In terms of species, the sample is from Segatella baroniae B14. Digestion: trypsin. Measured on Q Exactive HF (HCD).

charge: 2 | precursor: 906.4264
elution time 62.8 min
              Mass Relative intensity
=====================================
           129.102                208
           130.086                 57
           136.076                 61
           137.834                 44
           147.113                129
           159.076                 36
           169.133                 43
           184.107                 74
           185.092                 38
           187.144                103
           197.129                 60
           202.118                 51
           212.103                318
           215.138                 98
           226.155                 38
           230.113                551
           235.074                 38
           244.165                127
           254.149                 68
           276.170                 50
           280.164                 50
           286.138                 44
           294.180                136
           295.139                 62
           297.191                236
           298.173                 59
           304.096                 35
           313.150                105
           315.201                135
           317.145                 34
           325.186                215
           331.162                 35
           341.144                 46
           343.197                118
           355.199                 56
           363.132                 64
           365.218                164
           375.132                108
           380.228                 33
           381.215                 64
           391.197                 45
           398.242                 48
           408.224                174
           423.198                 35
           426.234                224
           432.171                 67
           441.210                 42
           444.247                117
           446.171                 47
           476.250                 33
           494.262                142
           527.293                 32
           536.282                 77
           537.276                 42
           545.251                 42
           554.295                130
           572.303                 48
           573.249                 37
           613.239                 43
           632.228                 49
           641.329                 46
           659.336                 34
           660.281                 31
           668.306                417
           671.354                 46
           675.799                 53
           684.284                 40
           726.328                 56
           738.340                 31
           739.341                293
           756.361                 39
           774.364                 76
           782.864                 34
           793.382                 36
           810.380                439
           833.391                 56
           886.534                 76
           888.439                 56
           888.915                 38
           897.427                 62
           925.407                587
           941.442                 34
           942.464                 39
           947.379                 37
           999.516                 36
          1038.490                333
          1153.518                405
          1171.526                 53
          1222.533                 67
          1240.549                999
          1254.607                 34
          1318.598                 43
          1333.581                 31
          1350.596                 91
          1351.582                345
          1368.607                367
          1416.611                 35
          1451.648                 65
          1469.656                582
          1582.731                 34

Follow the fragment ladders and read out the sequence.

Precursor record: m/z 906.4264 | charge 2+ | neutral mass 1810.838 Da.

y ions, from the C-terminus, starting at water plus a proton (19.018):
y1 147.113: +128.095 = K
y2 294.180: +147.067 = F
y3 365.218: +71.038 = A
y4 494.262: +129.044 = E
y(n) 668.306: +174.044 = an unassigned stretch
y(n) 739.341: +71.035 = A
y(n) 810.380: +71.039 = A
y(n) 925.407: +115.027 = D
y(n) 1038.490: +113.083 = L/I
y(n) 1153.518: +115.028 = D
y(n) 1240.549: +87.031 = S
y(n) 1368.607: +128.058 = Q
y(n) 1469.656: +101.049 = T
y(n) 1582.731: +113.075 = L/I
From the last y ion to the intact peptide (MH+): 229.11 = a gap, perhaps Q + T

b ions, from the N-terminus, starting at a proton (1.007):
b(n) 230.113: +229.106 = a gap, perhaps Q + T
b(n) 343.197: +113.084 = L/I
b(n) 444.247: +101.050 = T
b(n) 572.303: +128.056 = Q
b(n) 659.336: +87.033 = S
b(n) 774.364: +115.028 = D
b(n) 1318.598: +544.234 = an unassigned stretch

Result: <229.106>LTQSDLDAA<174.044>EAFK, incomplete where a mass is shown. I and L are not distinguished.

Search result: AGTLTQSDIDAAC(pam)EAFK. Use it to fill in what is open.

229.106 Da is AGT, whose residues add up to 229.106.
174.044 Da is C(pam), whose residues add up to 174.046.
Total: 1810.841 Da calculated, 1810.838 Da from the precursor.

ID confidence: 0.90
Matched peaks: 129.10 = y1-H2O, 130.09 = y1-NH3, 147.11 = y1, 159.08 = int(GT), 187.14 = int(TL-CO), 197.13 = int(TL-H2O), 202.12 = a3, 212.10 = b3-H2O, 215.14 = int(TL), 230.11 = b3, 276.17 = y2-H2O, 294.18 = y2, 304.10 = int(C(pam)E), 315.20 = a4, 317.15 = int(TQS), 325.19 = b4-H2O, 343.20 = b4, 365.22 = y3, 375.13 = int(AC(pam)E), 426.23 = b5-H2O, 432.17 = int(TQSD), 444.25 = b5, 446.17 = int(AAC(pam)E), 476.25 = y4-H2O, 494.26 = y4, 554.30 = b6-H2O, 572.30 = b6, 641.33 = b7-H2O, 659.34 = b7, 668.31 = y5, 675.80 = y12-H2O^2, 726.33 = y13-H2O^2, 739.34 = y6, 774.36 = b8, 782.86 = y14-H2O^2, 810.38 = y7, 833.39 = y15-H2O^2, 897.43 = parent-H2O^2, 925.41 = y8, 1038.49 = y9, 1153.52 = y10, 1222.53 = y11-H2O, 1240.55 = y11, 1318.60 = b13, 1350.60 = y12-H2O, 1351.58 = y12-NH3, 1368.61 = y12, 1451.65 = y13-H2O, 1469.66 = y13, 1582.73 = y14